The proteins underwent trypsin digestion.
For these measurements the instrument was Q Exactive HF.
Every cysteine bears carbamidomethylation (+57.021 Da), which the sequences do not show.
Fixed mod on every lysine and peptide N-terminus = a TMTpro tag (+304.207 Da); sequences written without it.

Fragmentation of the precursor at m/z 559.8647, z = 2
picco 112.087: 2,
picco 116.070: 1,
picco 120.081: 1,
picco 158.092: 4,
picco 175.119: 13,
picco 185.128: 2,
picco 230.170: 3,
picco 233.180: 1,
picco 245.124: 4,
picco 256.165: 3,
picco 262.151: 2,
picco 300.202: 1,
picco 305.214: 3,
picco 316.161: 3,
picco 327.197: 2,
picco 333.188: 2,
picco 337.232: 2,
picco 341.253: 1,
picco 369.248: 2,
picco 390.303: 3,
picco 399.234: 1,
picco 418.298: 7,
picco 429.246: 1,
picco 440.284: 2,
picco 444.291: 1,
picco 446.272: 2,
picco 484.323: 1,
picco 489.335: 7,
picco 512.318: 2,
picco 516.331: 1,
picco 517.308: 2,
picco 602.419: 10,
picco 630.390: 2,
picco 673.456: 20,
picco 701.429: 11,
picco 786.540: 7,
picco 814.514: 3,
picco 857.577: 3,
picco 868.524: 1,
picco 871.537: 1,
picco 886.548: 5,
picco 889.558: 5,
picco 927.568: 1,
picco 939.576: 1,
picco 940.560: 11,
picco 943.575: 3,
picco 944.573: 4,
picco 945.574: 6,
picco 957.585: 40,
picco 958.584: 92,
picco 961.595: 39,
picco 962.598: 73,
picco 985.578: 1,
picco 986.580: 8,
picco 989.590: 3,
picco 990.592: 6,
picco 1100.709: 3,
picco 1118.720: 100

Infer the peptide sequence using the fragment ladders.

Precursor m/z 559.8647 at 2+ works out to 1117.715 Da neutral mass.

y ladder, read from the C-terminal end, beginning with water plus a proton (19.018):
y1 175.119: +156.101 = R
y2 262.151: +87.032 = S
y3 333.188: +71.037 = A
y4 446.272: +113.084 = L/I
y5 517.308: +71.036 = A
y6 630.390: +113.082 = L/I
y7 701.429: +71.039 = A
The whole peptide (MH+) lies 417.29 above the last y ion, matching L/I with the terminal +304.21

b-ion ladder, read starting at the N-terminus, from a single proton (1.007):
b1 418.298: +417.291 = L/I with the terminal +304.21
b2 489.335: +71.037 = A
b3 602.419: +113.084 = L/I
b4 673.456: +71.037 = A
b5 786.540: +113.084 = L/I
b6 857.577: +71.037 = A
Whole peptide (MH+, less water) minus the last b ion: 243.13 = tentatively R + S, order unknown

Sequence matched: IALALASR (theoretical mass 1117.714 Da). The masses do not tell L from I, so that choice is not read from the ladders.

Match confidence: secure
Annotated peaks: 1118.720 p, 673.456 b4, 175.119 y1, 701.429 y7, 602.419 b3, 489.335 b2, 418.298 b1, 786.540 b5, 245.124 y2-NH3, 158.092 y1-NH3, 857.577 b6, 305.214 intact tag, 390.303 a1, 316.161 y3-NH3, 630.390 y6, 517.308 y5, 262.151 y2, 446.272 y4, 112.087 immonium R-NH3, 333.188 y3, 429.246 y4-NH3